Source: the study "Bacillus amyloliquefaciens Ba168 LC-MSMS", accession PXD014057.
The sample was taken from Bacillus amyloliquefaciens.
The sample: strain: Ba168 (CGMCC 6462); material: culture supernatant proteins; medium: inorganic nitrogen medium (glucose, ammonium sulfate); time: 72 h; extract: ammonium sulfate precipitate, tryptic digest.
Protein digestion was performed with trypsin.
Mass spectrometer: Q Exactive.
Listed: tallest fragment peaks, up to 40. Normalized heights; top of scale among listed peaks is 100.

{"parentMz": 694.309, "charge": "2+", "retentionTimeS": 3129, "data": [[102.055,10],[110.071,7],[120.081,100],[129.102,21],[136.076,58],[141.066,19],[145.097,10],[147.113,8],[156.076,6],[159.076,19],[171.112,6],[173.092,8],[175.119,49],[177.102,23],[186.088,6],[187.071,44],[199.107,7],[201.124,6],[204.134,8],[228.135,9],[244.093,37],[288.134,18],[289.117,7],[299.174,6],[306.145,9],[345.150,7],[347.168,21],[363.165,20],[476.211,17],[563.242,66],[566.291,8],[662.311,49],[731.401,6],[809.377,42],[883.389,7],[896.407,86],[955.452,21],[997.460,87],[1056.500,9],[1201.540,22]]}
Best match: GEGFTSFVSEGDR
Posterior probability: 99%
Alternative assignments: none found
Formula: C59H86N16O23; Share of listed intensity explained: 70%; Measured neutral mass: 1386.603 Da
Peak labels: 102.06 -> E immonium; 120.08 -> F immonium; 159.08 -> a2; 175.12 -> y1; 187.07 -> b2; 244.09 -> b3; 288.13 -> internal GFT-H2O; 306.15 -> internal GFT; 347.17 -> y3; 476.21 -> y4; 563.24 -> y5; 662.31 -> y6; 809.38 -> y7; 896.41 -> y8; 997.46 -> y9; 1201.54 -> y11